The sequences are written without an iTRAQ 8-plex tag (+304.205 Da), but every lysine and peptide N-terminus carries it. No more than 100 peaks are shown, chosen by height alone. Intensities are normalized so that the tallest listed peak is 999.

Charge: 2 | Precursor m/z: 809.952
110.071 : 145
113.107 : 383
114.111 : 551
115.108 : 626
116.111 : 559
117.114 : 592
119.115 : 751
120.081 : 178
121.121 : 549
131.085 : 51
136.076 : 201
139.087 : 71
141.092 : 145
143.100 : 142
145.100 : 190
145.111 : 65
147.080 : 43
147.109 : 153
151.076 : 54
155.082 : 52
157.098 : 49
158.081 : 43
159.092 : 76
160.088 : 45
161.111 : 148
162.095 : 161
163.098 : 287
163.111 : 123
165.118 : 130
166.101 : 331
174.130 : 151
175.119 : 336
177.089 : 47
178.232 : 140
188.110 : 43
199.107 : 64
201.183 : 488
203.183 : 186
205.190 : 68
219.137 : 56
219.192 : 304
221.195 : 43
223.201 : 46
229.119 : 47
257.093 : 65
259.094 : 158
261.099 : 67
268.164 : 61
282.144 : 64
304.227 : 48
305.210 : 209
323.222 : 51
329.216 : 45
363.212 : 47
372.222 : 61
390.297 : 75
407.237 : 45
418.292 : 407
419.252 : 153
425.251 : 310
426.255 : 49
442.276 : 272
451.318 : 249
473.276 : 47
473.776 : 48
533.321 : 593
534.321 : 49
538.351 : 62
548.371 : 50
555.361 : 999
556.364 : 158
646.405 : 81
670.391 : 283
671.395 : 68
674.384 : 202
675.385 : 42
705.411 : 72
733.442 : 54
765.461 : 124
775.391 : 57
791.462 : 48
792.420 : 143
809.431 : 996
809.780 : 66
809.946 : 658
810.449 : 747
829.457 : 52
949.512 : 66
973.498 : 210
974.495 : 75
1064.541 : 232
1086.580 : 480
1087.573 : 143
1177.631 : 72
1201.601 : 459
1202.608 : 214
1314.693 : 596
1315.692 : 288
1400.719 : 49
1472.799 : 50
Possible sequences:
1. LN[Deamidated]ISTDDLPGLR - 99%
Molecular formula: C63[13C]7H119N18[15N]O24
Matched intensity: 61%
Bond coverage: 8 of 11
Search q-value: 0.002
Observed mass: 1617.889 Da
Fragment annotation: 113.11 is reporter ion; 114.11 is reporter ion; 115.11 is reporter ion; 116.11 is reporter ion; 117.11 is reporter ion; 119.12 is reporter ion; 121.12 is reporter ion; 155.08 is internal-PG; 175.12 is y1; 229.12 is internal-N[Deamidated]I; 268.16 is internal-LPG; 305.21 is cleaved tag; 390.30 is a1; 418.29 is b1; 425.25 is y4-NH3; 426.26 is y4-NH3 13C; 442.28 is y4; 533.32 is b2; 534.32 is b2 13C; 555.36 is y5; 556.36 is y5 13C; 646.41 is b3; 670.39 is y6; 671.40 is y6 13C; 733.44 is b4; 809.95 is precursor^2; 810.45 is precursor^2 13C; 949.51 is b6; 973.50 is y9; 974.50 is y9 13C; 1064.54 is b7; 1086.58 is y10; 1177.63 is b8; 1201.60 is y11; 1202.61 is y11 13C; 1314.69 is b10-NH3; 1315.69 is b10-NH3 13C

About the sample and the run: The sample is from Bos taurus. Sample conditions: material: serum; extract: abundant protein depletion (ProteoMiner), tryptic peptides. Protein cleavage by trypsin. Fragmentation: HCD; instrument: LTQ Orbitrap.